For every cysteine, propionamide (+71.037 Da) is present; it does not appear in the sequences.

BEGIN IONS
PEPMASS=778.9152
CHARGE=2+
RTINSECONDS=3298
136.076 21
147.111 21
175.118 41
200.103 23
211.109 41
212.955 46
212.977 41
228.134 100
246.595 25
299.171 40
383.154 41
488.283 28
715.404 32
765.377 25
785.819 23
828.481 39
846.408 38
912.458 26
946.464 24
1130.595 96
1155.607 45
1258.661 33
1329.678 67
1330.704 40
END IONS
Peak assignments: b2 (228.134), y10 (1130.595), y12 (1329.678), y1 (175.118), b2-NH3 (211.109), b3 (299.171), y7 (828.481), y11 (1258.661), y6 (715.404), y4 (488.283), internal QA (200.103)
Leading candidate: VQAQGCALQVAELR
Est. probability: 99%
PTMs: only the fixed ones
Calculated mass: 1555.8141 Da
Precursor error: +1.1 ppm
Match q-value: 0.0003
Source protein: Aldehyde dehydrogenase family 16 member A1 (ALDH16A1, A6QR56)
Position in protein: 636-649
Species: Bos taurus
Neutral mass: 1555.816 Da

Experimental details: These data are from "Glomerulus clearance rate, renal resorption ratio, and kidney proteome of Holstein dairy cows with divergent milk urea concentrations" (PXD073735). The origin of the sample is Bos taurus. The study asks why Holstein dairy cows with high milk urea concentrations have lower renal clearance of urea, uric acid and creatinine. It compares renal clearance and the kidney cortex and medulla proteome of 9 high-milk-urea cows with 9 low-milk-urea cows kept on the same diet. Sample details: strain: German Holstein; material: kidney cortex and medulla; medium: total mixed ration, 15% crude protein. Cleaved with trypsin. Acquired on Q Exactive HF.